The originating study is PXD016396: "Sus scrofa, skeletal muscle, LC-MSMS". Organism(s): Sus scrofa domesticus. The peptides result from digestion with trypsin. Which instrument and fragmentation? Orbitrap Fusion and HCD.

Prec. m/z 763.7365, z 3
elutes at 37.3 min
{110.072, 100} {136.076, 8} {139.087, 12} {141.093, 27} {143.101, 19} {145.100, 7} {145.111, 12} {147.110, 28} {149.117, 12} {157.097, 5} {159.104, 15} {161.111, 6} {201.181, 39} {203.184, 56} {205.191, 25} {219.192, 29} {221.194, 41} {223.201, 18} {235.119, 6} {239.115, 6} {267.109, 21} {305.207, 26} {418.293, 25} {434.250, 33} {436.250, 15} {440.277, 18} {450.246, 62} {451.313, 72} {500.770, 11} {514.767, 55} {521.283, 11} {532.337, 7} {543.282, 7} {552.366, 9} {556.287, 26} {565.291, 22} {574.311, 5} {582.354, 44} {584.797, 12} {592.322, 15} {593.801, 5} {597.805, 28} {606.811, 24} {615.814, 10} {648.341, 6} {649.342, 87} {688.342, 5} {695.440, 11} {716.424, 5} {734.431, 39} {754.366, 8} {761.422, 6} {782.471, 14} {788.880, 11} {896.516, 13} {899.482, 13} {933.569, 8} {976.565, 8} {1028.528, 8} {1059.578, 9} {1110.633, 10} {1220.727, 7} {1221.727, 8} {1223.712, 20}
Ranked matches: {"[iTRAQ8plex]-ESAGIHETTYNSIMK[iTRAQ8plex]": "99%"}
Formula: C85[13C]14H161N25[15N]2O32S; Calculated mass: 2288.1932 Da; Precursor error: -2.4 ppm; Intensity explained: 52%; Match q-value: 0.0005; Cleavage: one end was not made by the enzyme; Order not fixed by the main ion series: I5-H6
Identified fragments: 110.072 imm. H, 136.076 imm. Y, 239.115 HE-28 internal, 267.109 HE internal, 434.250 b1, 450.246 b6^2, 451.313 y1, 514.767 b7^2, 521.283 b2, 556.287 b8-18^2, 565.291 b8^2, 574.311 b3-18, 582.354 y2, 592.322 b3, 606.811 b9-18^2, 615.814 b9^2, 649.342 b4, 688.342 b10-18^2, 695.440 y3, 754.366 b11^2, 782.471 y4, 788.880 b12-18^2, 896.516 y5, 899.482 b6, 1028.528 b7, 1059.578 y6